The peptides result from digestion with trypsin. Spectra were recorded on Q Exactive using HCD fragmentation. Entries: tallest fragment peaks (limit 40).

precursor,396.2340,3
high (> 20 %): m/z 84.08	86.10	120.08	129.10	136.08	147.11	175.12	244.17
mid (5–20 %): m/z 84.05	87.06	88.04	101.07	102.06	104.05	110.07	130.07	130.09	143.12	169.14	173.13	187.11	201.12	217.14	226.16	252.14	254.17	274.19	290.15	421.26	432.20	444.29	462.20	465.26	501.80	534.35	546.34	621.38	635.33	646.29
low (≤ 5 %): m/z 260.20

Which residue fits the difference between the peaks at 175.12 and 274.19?
A gap of 99.07 fits valine (V), residue mass 99.07.

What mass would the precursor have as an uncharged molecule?
In daltons, 1185.680, from (m/z − 1.00728) × 3.

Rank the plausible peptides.
RPPNTSLFVR, probability 99%

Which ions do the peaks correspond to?
imm. L/I 86.10
imm. N 87.06
imm. F 120.08
y(1) 175.12
b(2) 254.17
y(2) 274.19
y(3) 421.26
b(4) 465.26
y(4) 534.35
y(5) 621.38
b(6)-H2O 635.33

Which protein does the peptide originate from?
Serine/arginine-rich splicing factor 10 (SRSF10, O75494), residues 6 to 15.

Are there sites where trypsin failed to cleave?
None were missed.

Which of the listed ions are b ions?
b2 and b4.

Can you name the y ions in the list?
y1, y2, y3, y4 and y5.